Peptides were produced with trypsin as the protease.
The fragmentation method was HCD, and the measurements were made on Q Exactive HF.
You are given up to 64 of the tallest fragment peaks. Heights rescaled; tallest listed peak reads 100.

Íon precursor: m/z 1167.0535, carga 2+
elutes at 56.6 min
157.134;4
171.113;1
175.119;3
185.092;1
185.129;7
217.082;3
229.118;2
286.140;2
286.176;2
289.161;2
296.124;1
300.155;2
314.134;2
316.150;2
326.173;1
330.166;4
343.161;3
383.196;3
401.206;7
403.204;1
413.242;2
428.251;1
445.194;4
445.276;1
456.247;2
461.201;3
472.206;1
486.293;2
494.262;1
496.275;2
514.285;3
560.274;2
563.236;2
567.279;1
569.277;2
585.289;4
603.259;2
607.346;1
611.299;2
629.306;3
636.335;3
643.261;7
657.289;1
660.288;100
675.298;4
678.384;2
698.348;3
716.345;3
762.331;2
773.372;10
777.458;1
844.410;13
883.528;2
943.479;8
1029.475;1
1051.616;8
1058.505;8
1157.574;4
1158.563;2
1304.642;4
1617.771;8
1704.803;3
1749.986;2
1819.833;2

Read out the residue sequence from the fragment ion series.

Precursor m/z = 1167.0535, charge = 2+, neutral mass = 2332.092 Da.

y ladder (C-terminus first), start = water + proton (19.018):
y1 175.119: +156.101 = R
y2 289.161: +114.042 = N
y3 403.204: +114.043 = N
y4 563.236: +160.032 = C(+57.02)
y5 660.288: +97.052 = P
y6 773.372: +113.084 = L/I
y7 844.410: +71.038 = A
y8 943.479: +99.069 = V
y9 1058.505: +115.026 = D
y10 1157.574: +99.069 = V
y11 1304.642: +147.068 = F
y(n) 1617.771: +313.129 = a gap that this step does not resolve
y(n) 1704.803: +87.032 = S
y(n) 1819.833: +115.030 = D
Last y ion to whole peptide (MH+): 513.27 = a gap that this step does not resolve

For the b series, read from the N-terminus and start from a proton (1.007):
b2 185.129: +184.122 = a mass that would fit A + L/I
b3 286.176: +101.047 = T
b4 401.206: +115.030 = D
b5 514.285: +113.079 = L/I
b7 716.345: +202.060 = a mass that would fit A + M, or D + S
b(n) 1029.475: +313.130 = a gap that this step does not resolve

These singly charged ions give only part of the sequence: [184.122]TDLDS[313.130]FVDVALPC[Carbamidomethyl]NNR. L stands for leucine or isoleucine, which have the same mass.

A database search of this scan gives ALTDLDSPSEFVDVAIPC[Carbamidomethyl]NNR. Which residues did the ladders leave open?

The gap of 184.122 is AL, calculated 184.121.
The gap of 313.130 is PSE, calculated 313.127.
Whole peptide: calculated 2332.101 Da, measured 2332.092.

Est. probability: 99%
Interpreted peaks:
- 175.119: y1
- 289.161: y2
- 403.204: y3
- 563.236: y4
- 660.288: y5
- 773.372: y6
- 844.410: y7
- 943.479: y8
- 1058.505: y9
- 1157.574: y10
- 1304.642: y11
- 1617.771: y14
- 1704.803: y15
- 1819.833: y16
- 185.129: b2
- 286.176: b3
- 401.206: b4
- 514.285: b5
- 716.345: b7
- 1029.475: b10
- 643.261: y5-17
- 383.196: b4-18
- 496.275: b5-18
- 611.299: b6-18
- 157.134: a2
- 486.293: a5
- 171.113: int. VA
- 185.092: int. SP
- 217.082: int. TD
- 229.118: int. DL
- 286.140: int. DVA
- 296.124: int. PSE-18
- 314.134: int. PSE
- 316.150: int. LDS
- 330.166: int. LTD
- 445.194: int. TDLD
- 461.201: int. PSEF
- 560.274: int. PSEFV
- 675.298: int. PSEFVD